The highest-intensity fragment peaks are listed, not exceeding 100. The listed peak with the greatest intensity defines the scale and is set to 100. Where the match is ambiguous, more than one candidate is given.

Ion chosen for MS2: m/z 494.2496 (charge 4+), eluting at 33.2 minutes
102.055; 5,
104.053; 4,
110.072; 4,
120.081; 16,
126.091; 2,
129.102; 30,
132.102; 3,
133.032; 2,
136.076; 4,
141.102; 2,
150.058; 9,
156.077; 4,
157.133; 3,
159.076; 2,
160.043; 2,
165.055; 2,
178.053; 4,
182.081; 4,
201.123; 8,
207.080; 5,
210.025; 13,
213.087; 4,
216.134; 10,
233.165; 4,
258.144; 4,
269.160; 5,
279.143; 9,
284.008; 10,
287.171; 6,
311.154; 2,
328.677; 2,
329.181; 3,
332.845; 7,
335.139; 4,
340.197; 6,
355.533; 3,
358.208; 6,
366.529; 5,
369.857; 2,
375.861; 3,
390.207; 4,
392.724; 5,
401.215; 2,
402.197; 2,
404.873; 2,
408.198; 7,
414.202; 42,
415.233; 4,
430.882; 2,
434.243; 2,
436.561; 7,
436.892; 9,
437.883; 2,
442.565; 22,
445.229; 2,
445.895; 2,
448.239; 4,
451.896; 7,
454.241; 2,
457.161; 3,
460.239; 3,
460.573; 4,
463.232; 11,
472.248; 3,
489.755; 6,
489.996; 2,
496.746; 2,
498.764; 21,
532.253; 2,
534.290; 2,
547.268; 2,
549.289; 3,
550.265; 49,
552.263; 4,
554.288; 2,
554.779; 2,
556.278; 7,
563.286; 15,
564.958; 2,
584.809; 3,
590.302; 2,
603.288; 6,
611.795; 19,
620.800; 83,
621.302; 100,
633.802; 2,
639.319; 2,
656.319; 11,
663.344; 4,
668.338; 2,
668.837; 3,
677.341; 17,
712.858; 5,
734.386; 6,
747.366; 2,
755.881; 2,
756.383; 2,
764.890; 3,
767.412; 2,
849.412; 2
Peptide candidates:
1) ERRDVKPDEDLASKAGGM 99%
Mods: none
Theoretical neutral mass: 1972.9636 Da
Explained intensity: 62%
Protein match: SRC kinase signaling inhibitor 1 (SRCIN1, Q9C0H9)
Organism: Homo sapiens
Cleavage: one end was not made by the enzyme
Residues the ladder does not order: E1-D4, P7-D8, A15-G16
Peak annotations: 102.055 [a1]; 104.053 [immonium M]; 150.058 [y1]; 159.076 [int(AS)]; 207.080 [y2]; 213.087 [int(PD)]; 216.134 [int(SK)]; 269.160 [int(ASK-H2O)]; 279.143 [b4++]; 287.171 [int(ASK)]; 311.154 [y7++]; 328.677 [b5++]; 332.845 [b8+++]; 335.139 [y4]; 358.208 [int(ASKA)]; 375.861 [b9+++]; 392.724 [b6++]; 414.202 [b10+++]; 451.896 [b11+++]; 463.232 [y5]; 489.996 [precursor-NH3++++]; 498.764 [b8++]; 532.253 [y6-H2O]; 550.265 [y6]; 563.286 [b9++]; 603.288 [y7-H2O]; 611.795 [b10-H2O++]; 620.800 [b10++]; 621.302 [y7]; 639.319 [b5-NH3]; 668.338 [b11-H2O++]; 668.837 [b11-H2O++ M+1]; 677.341 [b11++]; 712.858 [b12++]; 734.386 [y8]; 747.366 [b13-H2O++]; 767.412 [b6-NH3]; 849.412 [y9]

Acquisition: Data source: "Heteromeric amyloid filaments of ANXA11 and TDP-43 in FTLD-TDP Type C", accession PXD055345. The sample under study is from Homo sapiens. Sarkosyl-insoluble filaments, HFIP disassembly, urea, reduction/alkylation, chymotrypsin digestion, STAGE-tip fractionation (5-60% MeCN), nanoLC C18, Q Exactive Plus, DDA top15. Conditions of this sample: material: prefrontal cortex, sarkosyl-insoluble filament extract; clinical group: FTLD-TDP type C; extract: sarkosyl-insoluble, chymotrypsin digest; fraction: 1. Proteins were digested with chymotrypsin. Peptides were fragmented with HCD and the spectra were recorded on Q Exactive Plus.